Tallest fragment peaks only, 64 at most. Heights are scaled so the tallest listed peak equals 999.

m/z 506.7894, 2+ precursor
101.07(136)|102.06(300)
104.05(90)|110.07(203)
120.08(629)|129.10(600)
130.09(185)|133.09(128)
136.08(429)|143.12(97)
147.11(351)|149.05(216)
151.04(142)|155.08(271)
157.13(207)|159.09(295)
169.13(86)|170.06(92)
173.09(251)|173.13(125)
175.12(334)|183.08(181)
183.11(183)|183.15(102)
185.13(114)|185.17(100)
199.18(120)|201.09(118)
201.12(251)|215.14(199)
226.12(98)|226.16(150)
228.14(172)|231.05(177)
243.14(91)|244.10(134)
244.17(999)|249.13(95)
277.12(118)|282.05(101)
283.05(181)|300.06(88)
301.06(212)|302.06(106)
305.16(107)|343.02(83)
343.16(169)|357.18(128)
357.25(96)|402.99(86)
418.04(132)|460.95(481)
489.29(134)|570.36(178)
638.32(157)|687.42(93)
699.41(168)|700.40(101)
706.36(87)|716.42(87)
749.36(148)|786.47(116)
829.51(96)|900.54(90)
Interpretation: EALENVIPK
Confidence in the match: 0.99
Modified residues: none | Chemical formula: C45H77N11O15 | Monoisotopic mass: 1011.5601 Da | Precursor error: +4.1 ppm | Bond coverage: 6 of 8 | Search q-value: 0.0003 | Source protein: Citrate synthase 3, mitochondrial (CIT3, P43635) | Location: 31-39
Fragment assignments: a(1) (102.06); y(1)-H2O (129.10); y(1)-NH3 (130.09); y(1) (147.11); a(2) (173.09); b(2)-H2O (183.08); b(2) (201.09); y(2)-H2O (226.16); y(2) (244.17); ENV internal (343.16); LEN internal (357.18); y(3) (357.25); y(5) (570.36); b(6)-H2O (638.32); y(6) (699.41)

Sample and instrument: The biological source of the sample is Saccharomyces cerevisiae. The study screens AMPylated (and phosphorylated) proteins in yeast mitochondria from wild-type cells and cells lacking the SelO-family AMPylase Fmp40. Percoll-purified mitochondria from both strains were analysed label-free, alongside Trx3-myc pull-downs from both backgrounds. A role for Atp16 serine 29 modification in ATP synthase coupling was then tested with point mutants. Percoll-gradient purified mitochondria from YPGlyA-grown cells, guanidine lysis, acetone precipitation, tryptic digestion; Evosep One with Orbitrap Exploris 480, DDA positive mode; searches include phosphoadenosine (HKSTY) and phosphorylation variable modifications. Sample conditions: material: mitochondria; genotype: wild type; method: Orbitrap Exploris 480, DDA positive mode. Enzyme: trypsin. Fragmentation: HCD.